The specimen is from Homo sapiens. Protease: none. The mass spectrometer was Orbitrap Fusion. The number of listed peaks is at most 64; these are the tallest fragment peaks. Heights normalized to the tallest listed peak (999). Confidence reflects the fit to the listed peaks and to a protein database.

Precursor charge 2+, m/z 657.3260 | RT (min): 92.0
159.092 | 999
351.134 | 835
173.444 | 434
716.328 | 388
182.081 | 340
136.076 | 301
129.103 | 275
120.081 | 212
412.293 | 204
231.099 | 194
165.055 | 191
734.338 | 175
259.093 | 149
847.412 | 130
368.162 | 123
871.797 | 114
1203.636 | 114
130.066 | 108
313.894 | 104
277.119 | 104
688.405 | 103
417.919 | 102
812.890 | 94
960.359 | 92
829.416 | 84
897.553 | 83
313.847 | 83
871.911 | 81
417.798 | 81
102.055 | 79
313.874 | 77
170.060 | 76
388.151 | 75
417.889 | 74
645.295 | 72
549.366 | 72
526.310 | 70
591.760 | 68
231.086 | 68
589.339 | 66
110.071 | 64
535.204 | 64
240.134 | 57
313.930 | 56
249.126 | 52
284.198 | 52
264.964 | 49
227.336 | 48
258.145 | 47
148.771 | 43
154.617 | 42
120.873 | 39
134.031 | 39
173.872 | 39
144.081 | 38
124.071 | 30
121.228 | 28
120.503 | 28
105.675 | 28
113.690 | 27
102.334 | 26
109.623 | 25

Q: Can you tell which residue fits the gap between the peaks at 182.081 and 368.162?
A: Subtraction gives 186.081, which matches the residue mass of tryptophan (W) (186.079).

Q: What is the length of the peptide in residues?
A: 10 residues.

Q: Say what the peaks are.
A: 182.081 = y1 +Y; 368.162 = y2 +W; 259.093 = b2 +EE; 535.204 = b4 +FE; 734.338 = b6 +KA; 388.151 = b3-H2O; 645.295 = b5-H2O; 716.328 = b6-H2O; 829.416 = b7-H2O; 102.055 = a1; 231.099 = a2; 240.134 = internal-EK-H2O; 249.126 = internal-EF-CO; 258.145 = internal-EK; 277.119 = internal-EF; 284.198 = internal-ALV; 412.293 = internal-KALV; 120.081 = Imm-F; 136.076 = Imm-Y; 159.092 = Imm-W

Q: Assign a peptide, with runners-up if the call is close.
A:
  EEFEKALVWY (99%)

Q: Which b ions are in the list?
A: b2, b4 and b6.